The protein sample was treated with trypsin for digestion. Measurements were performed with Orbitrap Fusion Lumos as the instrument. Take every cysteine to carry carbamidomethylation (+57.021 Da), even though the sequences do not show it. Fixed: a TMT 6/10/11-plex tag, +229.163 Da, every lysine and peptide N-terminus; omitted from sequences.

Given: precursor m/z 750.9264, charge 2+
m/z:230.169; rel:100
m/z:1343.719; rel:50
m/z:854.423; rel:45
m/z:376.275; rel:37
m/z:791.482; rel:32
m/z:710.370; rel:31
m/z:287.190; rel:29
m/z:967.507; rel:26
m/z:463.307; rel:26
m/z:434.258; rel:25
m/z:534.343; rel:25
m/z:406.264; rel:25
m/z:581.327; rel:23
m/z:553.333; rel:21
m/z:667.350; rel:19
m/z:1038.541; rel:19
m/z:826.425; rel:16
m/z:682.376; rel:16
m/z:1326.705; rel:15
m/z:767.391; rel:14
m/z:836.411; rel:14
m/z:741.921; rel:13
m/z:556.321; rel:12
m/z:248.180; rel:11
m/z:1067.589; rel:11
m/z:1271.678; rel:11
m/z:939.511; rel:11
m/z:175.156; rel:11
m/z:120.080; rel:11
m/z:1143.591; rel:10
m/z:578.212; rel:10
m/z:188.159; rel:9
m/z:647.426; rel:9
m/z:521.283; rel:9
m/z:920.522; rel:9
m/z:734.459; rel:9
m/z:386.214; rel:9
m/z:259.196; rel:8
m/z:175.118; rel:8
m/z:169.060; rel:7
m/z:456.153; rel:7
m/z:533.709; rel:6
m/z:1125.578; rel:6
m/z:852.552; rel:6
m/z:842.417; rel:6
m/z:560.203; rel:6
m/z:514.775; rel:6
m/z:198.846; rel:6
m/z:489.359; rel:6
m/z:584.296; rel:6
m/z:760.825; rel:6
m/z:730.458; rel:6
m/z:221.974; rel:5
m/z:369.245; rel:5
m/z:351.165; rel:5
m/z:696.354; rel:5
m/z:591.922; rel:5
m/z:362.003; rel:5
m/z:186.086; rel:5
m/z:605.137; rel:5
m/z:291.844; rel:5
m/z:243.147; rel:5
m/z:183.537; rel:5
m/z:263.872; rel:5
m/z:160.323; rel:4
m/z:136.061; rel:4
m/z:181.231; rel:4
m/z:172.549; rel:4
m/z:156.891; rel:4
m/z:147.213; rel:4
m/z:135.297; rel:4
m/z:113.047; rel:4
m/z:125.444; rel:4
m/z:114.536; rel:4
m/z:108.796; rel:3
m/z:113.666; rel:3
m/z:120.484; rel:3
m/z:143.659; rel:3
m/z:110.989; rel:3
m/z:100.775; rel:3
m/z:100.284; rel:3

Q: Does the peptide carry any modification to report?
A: No.

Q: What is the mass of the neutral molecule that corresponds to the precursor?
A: 1499.838 Da, i.e. (m/z − 1.00728) × 2.

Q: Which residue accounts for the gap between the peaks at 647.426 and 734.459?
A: The peaks are 87.033 apart, matching serine (S) with residue mass 87.032.

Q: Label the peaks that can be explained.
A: 376.275 (y1) | 463.307 (y2) | 534.343 (y3) | 647.426 (y4) | 734.459 (y5) | 791.482 (y6) | 920.522 (y7) | 1067.589 (y8) | 287.190 (b1) | 434.258 (b2) | 581.327 (b3) | 710.370 (b4) | 767.391 (b5) | 854.423 (b6) | 967.507 (b7) | 1038.541 (b8) | 1125.578 (b9) | 836.411 (b6-H2O) | 259.196 (a1) | 406.264 (a2) | 553.333 (a3) | 682.376 (a4) | 826.425 (a6) | 939.511 (a7) | 741.921 (precursor-H2O++) | 120.080 (immonium F) | 230.169 (tag ion)

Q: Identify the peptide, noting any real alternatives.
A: GFFEGSIASK - almost certain, 99%

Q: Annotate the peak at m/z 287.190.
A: The ion b1 accounts for m/z 287.190: the first residue (G), charge 1+.

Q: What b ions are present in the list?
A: b1, b2, b3, b4, b5, b6, b7, b8 and b9.

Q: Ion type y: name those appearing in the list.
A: y1, y2, y3, y4, y5, y6, y7 and y8.